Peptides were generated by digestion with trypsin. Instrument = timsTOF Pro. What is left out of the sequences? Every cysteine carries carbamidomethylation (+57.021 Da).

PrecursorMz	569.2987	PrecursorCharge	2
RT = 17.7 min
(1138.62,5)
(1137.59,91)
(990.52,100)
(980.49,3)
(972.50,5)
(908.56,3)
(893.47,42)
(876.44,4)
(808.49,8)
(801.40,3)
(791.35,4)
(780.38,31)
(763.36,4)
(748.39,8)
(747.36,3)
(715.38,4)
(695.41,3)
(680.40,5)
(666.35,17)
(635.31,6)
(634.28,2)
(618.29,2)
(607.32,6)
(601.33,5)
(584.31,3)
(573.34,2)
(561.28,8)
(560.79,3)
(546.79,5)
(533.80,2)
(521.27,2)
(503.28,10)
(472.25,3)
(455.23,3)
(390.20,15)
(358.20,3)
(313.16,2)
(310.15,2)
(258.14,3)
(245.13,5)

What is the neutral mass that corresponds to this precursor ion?
Neutral mass: 1136.583 Da; formula: (m/z − 1.00728) × 2.

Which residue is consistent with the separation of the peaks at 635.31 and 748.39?
They sit 113.08 apart, and that matches leucine or isoleucine (L/I) (residue mass 113.08).

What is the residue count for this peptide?
9 residues in total.

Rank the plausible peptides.
FPLNYLNEK 0.99

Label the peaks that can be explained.
390.20 -> y3, 503.28 -> y4, 666.35 -> y5, 780.38 -> y6, 893.47 -> y7, 990.52 -> y8, 245.13 -> b2, 472.25 -> b4, 635.31 -> b5, 748.39 -> b6, 258.14 -> y2-H2O, 763.36 -> y6-NH3, 876.44 -> y7-NH3, 972.50 -> y8-H2O, 455.23 -> b4-NH3, 618.29 -> b5-NH3, 607.32 -> a5, 560.79 -> p-NH3(2+), 1137.59 -> p, 601.33 -> internal-PLNYL, 715.38 -> internal-PLNYLN